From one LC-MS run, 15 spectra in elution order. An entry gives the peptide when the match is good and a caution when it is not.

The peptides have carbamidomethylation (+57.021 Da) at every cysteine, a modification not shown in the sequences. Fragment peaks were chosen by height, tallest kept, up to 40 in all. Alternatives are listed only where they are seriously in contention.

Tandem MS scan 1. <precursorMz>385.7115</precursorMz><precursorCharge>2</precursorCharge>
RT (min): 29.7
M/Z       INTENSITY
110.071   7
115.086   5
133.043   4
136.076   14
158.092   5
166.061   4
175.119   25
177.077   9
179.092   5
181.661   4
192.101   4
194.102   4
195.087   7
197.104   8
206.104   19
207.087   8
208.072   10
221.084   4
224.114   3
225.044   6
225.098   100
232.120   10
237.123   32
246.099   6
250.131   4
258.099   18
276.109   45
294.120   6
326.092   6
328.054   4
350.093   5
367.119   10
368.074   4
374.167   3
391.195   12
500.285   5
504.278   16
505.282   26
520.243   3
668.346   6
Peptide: AAQLPDR
Conf.: 85%
Molecular formula: C32H55N11O11
Calculated mass: 769.4083 Da
Precursor mass error: +0.3 ppm
Intensity explained: 8%
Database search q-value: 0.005
From protein: Trehalose 2-sulfotransferase (stf0, O53699)
Fragment ions:
  175.119 y1
  500.285 y4
  158.092 y1-NH3
  115.086 a2

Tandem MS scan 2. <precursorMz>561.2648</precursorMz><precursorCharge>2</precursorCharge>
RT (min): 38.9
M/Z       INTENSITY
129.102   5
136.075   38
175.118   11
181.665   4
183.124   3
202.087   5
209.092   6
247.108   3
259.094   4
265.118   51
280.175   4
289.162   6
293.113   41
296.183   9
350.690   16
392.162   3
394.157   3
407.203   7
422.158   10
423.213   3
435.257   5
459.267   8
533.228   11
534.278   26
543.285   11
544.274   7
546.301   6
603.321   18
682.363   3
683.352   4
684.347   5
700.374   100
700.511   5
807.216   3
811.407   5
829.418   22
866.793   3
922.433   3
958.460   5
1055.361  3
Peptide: YEEPGSGLNR
Conf.: 99%
Molecular formula: C47H72N14O18
Calculated mass: 1120.5149 Da
Precursor mass error: +0.1 ppm
Intensity explained: 73%
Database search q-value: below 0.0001
From protein: PhoH-like protein (Rv2368c, P9WIA3)
Fragment ions:
  175.118 y1
  289.162 y2
  459.267 y4
  546.301 y5
  603.321 y6
  700.374 y7
  350.690 y7(2+)
  829.418 y8
  958.460 y9
  293.113 b2
  422.158 b3
  682.363 y7-H2O
  683.352 y7-NH3
  811.407 y8-H2O
  265.118 a2
  394.157 a3
  259.094 EE internal
  136.075 Y immonium

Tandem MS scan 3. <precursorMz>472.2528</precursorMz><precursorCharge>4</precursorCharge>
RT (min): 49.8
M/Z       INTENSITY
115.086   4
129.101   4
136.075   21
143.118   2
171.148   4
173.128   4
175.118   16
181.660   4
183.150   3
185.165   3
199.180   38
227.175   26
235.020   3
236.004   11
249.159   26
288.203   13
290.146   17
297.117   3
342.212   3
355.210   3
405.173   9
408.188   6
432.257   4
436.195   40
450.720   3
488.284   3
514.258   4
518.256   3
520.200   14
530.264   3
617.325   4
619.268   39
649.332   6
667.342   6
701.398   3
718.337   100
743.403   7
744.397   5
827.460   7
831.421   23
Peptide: AAGTHKLDHQPIVDDIR
Conf.: 90%
Molecular formula: C81H132N26O26
Calculated mass: 1884.9806 Da
Precursor mass error: +0.8 ppm
Intensity explained: 10%
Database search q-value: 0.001
From protein: Long-chain-fatty-acid--AMP ligase FadD32 (fadD32, O53580)
Fragment ions:
  175.118 y1
  288.203 y2
  518.256 y4
  617.325 y5
  827.460 y7
  530.264 b10(2+)
  115.086 a2
Likely co-fragmented peptide: ILVVDDDR, charge 2, m/z 472.76; its peaks: b2 227.175, y2 290.146, y3 405.173, y4 520.200, y5 619.268, y6 718.337, y7 831.421

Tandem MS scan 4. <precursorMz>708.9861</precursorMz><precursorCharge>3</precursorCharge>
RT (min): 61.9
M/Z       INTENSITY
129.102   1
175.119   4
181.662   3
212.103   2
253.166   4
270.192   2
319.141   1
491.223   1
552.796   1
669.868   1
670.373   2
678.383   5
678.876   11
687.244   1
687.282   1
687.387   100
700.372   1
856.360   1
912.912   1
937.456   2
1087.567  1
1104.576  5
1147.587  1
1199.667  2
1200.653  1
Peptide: AASALDDDDADKVELCAM(+15.99)AK
Conf.: 60%
Fragment ions:
  937.456 y8
  856.360 y15(2+)
  912.912 y16(2+)
  129.102 y1-H2O
  212.103 b3-H2O

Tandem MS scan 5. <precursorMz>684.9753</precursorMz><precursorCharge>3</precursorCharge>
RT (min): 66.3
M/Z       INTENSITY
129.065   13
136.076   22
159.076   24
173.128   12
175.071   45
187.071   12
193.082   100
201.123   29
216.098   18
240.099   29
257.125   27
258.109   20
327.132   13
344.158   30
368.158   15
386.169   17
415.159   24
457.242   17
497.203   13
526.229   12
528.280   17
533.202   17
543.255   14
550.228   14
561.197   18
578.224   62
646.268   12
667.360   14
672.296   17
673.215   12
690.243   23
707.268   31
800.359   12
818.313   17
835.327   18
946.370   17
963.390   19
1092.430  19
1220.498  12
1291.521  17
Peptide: DANNYEQQEQASQQILSS
Conf.: 99%
Molecular formula: C83H129N25O36
Calculated mass: 2051.9032 Da
Precursor mass error: +0.4 ppm
Intensity explained: 81%
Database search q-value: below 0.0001
Fragment ions:
  193.082 y2
  187.071 b2
  415.159 b4
  578.224 b5
  707.268 b6
  835.327 b7
  963.390 b8
  1092.430 b9
  1220.498 b10
  1291.521 b11
  175.071 y2-H2O
  561.197 b5-NH3
  690.243 b6-NH3
  818.313 b7-NH3
  946.370 b8-NH3
  159.076 a2
  550.228 a5
  173.128 LS-CO internal
  201.123 LS internal
  216.098 SQ internal
  240.099 EQ-H2O internal
  257.125 QQ internal
  258.109 EQ internal
  344.158 SQQ internal
  368.158 EQQ-H2O internal
  386.169 EQQ internal
  457.242 SQQI internal
  136.076 Y immonium

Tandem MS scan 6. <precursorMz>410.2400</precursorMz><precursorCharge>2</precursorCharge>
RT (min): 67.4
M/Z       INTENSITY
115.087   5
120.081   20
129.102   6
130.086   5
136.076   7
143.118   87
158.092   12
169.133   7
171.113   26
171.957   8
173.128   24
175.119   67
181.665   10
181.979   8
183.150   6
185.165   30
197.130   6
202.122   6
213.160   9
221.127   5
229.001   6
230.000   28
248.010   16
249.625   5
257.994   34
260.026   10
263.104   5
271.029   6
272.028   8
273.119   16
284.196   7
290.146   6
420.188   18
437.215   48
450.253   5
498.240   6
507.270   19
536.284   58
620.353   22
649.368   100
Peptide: AVLVFDR
Conf.: 99%
Molecular formula: C38H62N10O10
Calculated mass: 818.4650 Da
Precursor mass error: +0.5 ppm
Intensity explained: 66%
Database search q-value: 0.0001
From protein: Carboxylic ester hydrolase (lipT, O53488)
Fragment ions:
  175.119 y1
  290.146 y2
  437.215 y3
  536.284 y4
  649.368 y5
  171.113 b2
  284.196 b3
  158.092 y1-NH3
  273.119 y2-NH3
  420.188 y3-NH3
  143.118 a2
  185.165 VL-CO internal
  213.160 VL internal
  263.104 FD internal
  120.081 F immonium

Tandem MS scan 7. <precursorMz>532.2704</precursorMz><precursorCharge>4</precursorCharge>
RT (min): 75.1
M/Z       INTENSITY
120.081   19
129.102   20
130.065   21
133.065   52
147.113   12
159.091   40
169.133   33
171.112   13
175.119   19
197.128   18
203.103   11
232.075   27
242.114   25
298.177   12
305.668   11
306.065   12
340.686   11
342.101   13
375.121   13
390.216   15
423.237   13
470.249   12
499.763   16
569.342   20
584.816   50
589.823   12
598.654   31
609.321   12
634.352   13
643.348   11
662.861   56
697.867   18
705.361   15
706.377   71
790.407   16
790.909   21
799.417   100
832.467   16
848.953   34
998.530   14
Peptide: ACTPVWSGVGLHRPAEFNK
Conf.: 99%
Molecular formula: C95H144N28O26S
Calculated mass: 2125.0527 Da
Precursor mass error: -0.1 ppm
Intensity explained: 70%
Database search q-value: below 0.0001
From protein: Coproheme decarboxylase (chdC, P9WL45)
Fragment ions:
  147.113 y1
  705.361 y6
  499.763 y8(2+)
  584.816 y10(2+)
  390.216 y10(3+)
  634.352 y11(2+)
  423.237 y11(3+)
  662.861 y12(2+)
  706.377 y13(2+)
  799.417 y14(2+)
  848.953 y15(2+)
  598.654 y16(3+)
  232.075 b2
  129.102 y1-H2O
  697.867 y13-NH3(2+)
  790.407 y14-H2O(2+)
  790.909 y14-NH3(2+)
  169.133 PV-CO internal
  171.112 GL internal
  197.128 PV internal
  298.177 TPV internal
  120.081 F immonium
  159.091 W immonium

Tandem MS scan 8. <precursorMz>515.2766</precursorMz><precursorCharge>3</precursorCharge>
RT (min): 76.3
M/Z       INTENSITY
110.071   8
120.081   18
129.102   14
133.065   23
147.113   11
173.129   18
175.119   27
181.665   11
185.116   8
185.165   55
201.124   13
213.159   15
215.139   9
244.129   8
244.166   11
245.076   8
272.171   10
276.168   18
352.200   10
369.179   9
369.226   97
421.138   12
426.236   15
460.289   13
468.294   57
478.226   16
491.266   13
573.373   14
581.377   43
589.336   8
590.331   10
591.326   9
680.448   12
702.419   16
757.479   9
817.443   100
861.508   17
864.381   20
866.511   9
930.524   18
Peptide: SGVTVSM(+15.99)ADVLVPPR
Conf.: 99%
Molecular formula: C66H114N18O22S
Calculated mass: 1542.8076 Da
Precursor mass error: +0.3 ppm
Intensity explained: 45%
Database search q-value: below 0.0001
From protein: DNA-directed RNA polymerase subunit beta' (rpoC, P9WGY7)
Fragment ions:
  175.119 y1
  272.171 y2
  369.226 y3
  185.116 y3(2+)
  468.294 y4
  581.377 y5
  680.448 y6
  866.511 y8
  244.129 b3
  864.381 b9
  352.200 y3-NH3
  591.326 y11-H2O(2+)
  426.236 b5-H2O
  173.129 VT-CO internal
  201.124 VT internal
  421.138 SM(+15.99)AD internal
Likely co-fragmented peptide: VLDELTLAR, charge 2, m/z 515.30; its peaks: b2 213.159, y4 460.289, y5 573.373, y6 702.419, y7 817.443, y8 930.524

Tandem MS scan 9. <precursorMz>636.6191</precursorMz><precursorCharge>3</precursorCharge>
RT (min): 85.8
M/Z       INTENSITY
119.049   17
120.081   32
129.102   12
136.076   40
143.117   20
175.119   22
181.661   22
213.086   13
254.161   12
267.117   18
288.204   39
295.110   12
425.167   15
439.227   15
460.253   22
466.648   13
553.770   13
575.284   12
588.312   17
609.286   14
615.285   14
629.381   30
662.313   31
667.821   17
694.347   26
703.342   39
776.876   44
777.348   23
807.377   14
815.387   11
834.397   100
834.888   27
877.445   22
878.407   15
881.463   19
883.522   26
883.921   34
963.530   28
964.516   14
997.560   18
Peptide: M(+15.99)FSDDGVCVHDPLIMR
Conf.: 90%
Molecular formula: C80H126N22O26S3
Calculated mass: 1906.8376 Da
Precursor mass error: -1.1 ppm
Intensity explained: 17%
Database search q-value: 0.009
From protein: Dihydroorotase (pyrC, P9WHL3)
Fragment ions:
  175.119 y1
  629.381 y5
  881.463 y7
  807.377 y14(2+)
  295.110 b2
  267.117 a2
  615.285 p-CH4SO(3+)
  120.081 F immonium

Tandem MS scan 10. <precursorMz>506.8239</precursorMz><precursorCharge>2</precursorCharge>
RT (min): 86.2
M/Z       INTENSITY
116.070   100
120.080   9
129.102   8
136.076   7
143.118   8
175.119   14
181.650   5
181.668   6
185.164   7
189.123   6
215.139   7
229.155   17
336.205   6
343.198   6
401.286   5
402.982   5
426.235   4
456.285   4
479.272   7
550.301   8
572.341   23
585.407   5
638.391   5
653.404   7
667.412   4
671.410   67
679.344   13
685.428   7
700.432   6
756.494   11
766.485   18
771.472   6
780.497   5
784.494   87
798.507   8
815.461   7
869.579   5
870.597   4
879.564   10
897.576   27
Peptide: KTVGSVVLLP
Conf.: 90%
Molecular formula: C47H85N11O13
Calculated mass: 1011.6328 Da
Precursor mass error: +0.4 ppm
Intensity explained: 68%
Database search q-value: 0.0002
From protein: Probable quinone reductase Qor (NADPH:quinone reductase) (Zeta-crystallin homolog protein) (qor, O53146)
Fragment ions:
  116.070 y1
  229.155 y2
  572.341 b6
  671.410 b7
  336.205 b7(2+)
  784.494 b8
  897.576 b9
  653.404 b7-H2O
  766.485 b8-H2O
  879.564 b9-H2O
  756.494 a8
  869.579 a9
  343.198 VGSV internal

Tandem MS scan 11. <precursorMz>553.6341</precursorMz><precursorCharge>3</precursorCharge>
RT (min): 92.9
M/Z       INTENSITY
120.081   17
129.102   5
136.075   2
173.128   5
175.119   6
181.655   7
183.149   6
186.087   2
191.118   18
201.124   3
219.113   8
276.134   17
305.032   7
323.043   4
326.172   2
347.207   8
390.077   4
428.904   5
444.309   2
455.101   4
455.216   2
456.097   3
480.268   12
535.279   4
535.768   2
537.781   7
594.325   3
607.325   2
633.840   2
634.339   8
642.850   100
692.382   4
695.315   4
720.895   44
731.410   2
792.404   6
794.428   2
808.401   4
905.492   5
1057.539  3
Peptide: AFGVPIDEVTGELRR
Conf.: 99%
Molecular formula: C73H119N21O23
Calculated mass: 1657.8788 Da
Precursor mass error: +1.0 ppm
Intensity explained: 76%
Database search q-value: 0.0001
From protein: DNA polymerase I (polA, P9WNU5)
Fragment ions:
  175.119 y1
  444.309 y3
  731.410 y6
  480.268 y8(2+)
  537.781 y9(2+)
  594.325 y10(2+)
  642.850 y11(2+)
  692.382 y12(2+)
  720.895 y13(2+)
  794.428 y14(2+)
  219.113 b2
  276.134 b3
  1057.539 y9-NH3
  633.840 y11-H2O(2+)
  634.339 y11-NH3(2+)
  191.118 a2
  173.128 VT-CO internal
  201.124 VT internal
  326.172 PID internal
  455.216 PIDE internal
  120.081 F immonium

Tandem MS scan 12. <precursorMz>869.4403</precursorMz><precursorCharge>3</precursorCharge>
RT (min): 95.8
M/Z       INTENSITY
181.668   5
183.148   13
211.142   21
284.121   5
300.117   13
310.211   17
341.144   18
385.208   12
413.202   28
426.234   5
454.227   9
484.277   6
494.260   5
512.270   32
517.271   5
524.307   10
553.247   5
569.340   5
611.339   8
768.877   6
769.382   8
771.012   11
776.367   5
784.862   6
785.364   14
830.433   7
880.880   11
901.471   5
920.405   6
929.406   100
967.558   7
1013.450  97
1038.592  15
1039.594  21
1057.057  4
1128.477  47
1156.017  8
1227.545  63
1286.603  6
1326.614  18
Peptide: RIDAILADVAPADGPDDAALEAAAER
Conf.: 60%
Fragment ions:
  517.271 y5
  830.433 y8
  901.471 y9
  784.862 y16(2+)
  569.340 b5
  967.558 b9
  484.277 b9(2+)
  1038.592 b10
  426.234 b8-NH3(2+)
Likely co-fragmented peptide: SDPLVVDPYAEAFCR, charge 2, m/z 869.91; its peaks: b3 300.117, b4 413.202, b5 512.270, b6 611.339, y8 1013.450, y9 1128.477, y10 1227.545, y11 1326.614

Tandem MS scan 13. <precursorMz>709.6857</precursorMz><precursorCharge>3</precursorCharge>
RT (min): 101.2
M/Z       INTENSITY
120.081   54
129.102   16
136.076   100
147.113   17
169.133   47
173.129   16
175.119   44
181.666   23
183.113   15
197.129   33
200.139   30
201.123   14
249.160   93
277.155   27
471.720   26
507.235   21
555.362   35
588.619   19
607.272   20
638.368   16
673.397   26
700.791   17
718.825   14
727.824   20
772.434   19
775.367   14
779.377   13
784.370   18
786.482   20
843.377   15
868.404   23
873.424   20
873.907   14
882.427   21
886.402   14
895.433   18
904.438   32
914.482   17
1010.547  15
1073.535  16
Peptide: HEAEVGGYVAAEAAAAVLDAGR
Conf.: 90%
Molecular formula: C91H143N27O32
Calculated mass: 2126.0392 Da
Precursor mass error: -1.9 ppm
Intensity explained: 24%
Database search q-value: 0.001
From protein: Probable hercynylcysteine sulfoxide lyase (egtE, O69668)
Fragment ions:
  175.119 y1
  772.434 y8
  843.377 b8
  471.720 b9(2+)
  507.235 b10(2+)
  607.272 b12(2+)
  136.076 Y immonium

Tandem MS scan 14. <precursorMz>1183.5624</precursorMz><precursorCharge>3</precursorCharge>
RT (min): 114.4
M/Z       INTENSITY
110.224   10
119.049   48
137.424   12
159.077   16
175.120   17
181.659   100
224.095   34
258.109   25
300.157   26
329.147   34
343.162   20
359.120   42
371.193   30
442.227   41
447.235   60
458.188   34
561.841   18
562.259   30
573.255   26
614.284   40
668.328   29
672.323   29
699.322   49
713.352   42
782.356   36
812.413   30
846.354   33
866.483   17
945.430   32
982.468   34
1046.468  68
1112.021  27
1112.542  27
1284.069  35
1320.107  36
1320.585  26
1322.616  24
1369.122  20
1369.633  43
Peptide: AAIDAGDVVVAEESGVIEEVSADYITVM(+15.99)HDNGTR
Conf.: 90%
Molecular formula: C149H238N40O58S
Calculated mass: 3547.6624 Da
Precursor mass error: +0.8 ppm
Intensity explained: 59%
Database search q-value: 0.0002
From protein: DNA-directed RNA polymerase subunit beta (rpoB, P9WGY9)
Fragment ions:
  175.120 y1
  447.235 y4
  562.259 y5
  699.322 y6
  846.354 y7
  945.430 y8
  1046.468 y9
  1322.616 y11
  1284.069 y23(2+)
  1369.122 y25(2+)
  371.193 b4
  442.227 b5
  614.284 b7
  713.352 b8
  812.413 b9
  782.356 y7-CH4SO
  982.468 y9-CH4SO
  159.077 SA internal
  300.157 AID internal
  343.162 AGDV internal
  359.120 DAGD internal
  1369.633 y25(2+) 13C

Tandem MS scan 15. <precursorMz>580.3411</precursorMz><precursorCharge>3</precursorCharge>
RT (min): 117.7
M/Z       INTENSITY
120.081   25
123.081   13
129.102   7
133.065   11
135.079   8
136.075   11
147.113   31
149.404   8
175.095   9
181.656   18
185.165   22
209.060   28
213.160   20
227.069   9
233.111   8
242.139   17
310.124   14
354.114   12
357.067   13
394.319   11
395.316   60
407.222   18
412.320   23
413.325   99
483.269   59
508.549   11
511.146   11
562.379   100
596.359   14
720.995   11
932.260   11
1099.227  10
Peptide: LVLVLLDETFLPGGPR
Conf.: 60%
Fragment ions:
  483.269 y5
  242.139 y5(2+)
  596.359 y6
  213.160 b2
  185.165 a2
  120.081 F immonium

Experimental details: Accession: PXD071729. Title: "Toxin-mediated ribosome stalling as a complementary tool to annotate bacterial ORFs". Derived from Mycobacterium tuberculosis H37Rv. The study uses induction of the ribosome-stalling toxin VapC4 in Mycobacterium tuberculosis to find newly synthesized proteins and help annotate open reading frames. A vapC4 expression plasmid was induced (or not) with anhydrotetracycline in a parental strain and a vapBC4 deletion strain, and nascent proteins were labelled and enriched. The proteins were cleaved with trypsin. MS instrument: Orbitrap Eclipse.